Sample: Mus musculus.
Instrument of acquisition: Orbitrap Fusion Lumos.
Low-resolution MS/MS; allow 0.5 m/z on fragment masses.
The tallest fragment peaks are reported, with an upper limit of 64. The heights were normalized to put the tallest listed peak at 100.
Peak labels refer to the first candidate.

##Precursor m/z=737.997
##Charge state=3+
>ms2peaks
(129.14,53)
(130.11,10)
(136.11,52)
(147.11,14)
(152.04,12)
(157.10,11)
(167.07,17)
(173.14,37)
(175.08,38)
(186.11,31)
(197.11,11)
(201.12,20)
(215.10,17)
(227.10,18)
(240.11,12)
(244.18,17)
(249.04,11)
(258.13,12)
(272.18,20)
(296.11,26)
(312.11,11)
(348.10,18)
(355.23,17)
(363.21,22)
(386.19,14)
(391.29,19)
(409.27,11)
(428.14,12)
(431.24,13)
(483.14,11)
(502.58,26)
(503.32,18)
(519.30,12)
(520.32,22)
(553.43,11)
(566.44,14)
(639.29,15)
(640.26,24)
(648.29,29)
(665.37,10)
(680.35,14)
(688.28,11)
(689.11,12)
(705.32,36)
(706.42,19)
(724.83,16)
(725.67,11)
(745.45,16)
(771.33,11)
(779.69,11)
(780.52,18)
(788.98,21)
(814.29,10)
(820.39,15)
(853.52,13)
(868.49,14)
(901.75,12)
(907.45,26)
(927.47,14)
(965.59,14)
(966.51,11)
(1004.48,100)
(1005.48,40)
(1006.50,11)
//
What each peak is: none made
Likeliest peptide: no confident match